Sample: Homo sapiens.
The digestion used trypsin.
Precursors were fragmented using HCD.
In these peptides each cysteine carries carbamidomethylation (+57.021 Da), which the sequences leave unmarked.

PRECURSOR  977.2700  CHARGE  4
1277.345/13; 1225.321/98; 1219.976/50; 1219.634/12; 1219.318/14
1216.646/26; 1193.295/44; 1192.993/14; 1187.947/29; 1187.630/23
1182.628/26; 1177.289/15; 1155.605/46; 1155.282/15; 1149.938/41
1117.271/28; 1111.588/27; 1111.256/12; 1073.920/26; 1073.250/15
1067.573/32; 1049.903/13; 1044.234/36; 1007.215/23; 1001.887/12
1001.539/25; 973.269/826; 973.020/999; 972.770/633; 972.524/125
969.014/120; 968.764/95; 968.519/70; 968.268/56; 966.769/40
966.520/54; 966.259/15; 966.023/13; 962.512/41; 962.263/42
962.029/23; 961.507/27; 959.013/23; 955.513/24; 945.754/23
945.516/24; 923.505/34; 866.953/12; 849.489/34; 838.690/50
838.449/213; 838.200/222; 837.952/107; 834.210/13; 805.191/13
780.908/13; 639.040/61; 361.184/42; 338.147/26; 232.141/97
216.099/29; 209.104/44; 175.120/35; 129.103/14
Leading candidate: QSLLDMAQTWGEFRVVERTITMKQLLRALEEGR as its M+1 isotope
Reliability: 50%
Next best: -
Precursor neutral mass: 3905.051 Da (M+1 peak)
Interpreted peaks:
1277.345/13 (?); 1225.321/98 (b31^3+); 1219.976/50 (?); 1219.634/12 (?); 1219.318/14 (?)
1216.646/26 (?); 1193.295/44 (?); 1192.993/14 (?); 1187.947/29 (?); 1187.630/23 (?)
1182.628/26 (?); 1177.289/15 (?); 1155.605/46 (?); 1155.282/15 (y29^3+); 1149.938/41 (?)
1117.271/28 (?); 1111.588/27 (?); 1111.256/12 (?); 1073.920/26 (?); 1073.250/15 (y27^3+)
1067.573/32 (?); 1049.903/13 (?); 1044.234/36 (?); 1007.215/23 (?); 1001.887/12 (?)
1001.539/25 (?); 973.269/826 (p-NH3^4+ 13C2); 973.020/999 (p-NH3^4+ 13C); 972.770/633 (p-NH3^4+); 972.524/125 (p-H2O^4+)
969.014/120 (?); 968.764/95 (?); 968.519/70 (?); 968.268/56 (?); 966.769/40 (?)
966.520/54 (?); 966.259/15 (?); 966.023/13 (?); 962.512/41 (?); 962.263/42 (?)
962.029/23 (?); 961.507/27 (?); 959.013/23 (?); 955.513/24 (?); 945.754/23 (?)
945.516/24 (?); 923.505/34 (?); 866.953/12 (?); 849.489/34 (?); 838.690/50 (?)
838.449/213 (?); 838.200/222 (?); 837.952/107 (?); 834.210/13 (?); 805.191/13 (?)
780.908/13 (?); 639.040/61 (y16^3+); 361.184/42 (y3); 338.147/26 (?); 232.141/97 (y2)
216.099/29 (b2); 209.104/44 (?); 175.120/35 (y1); 129.103/14 (?)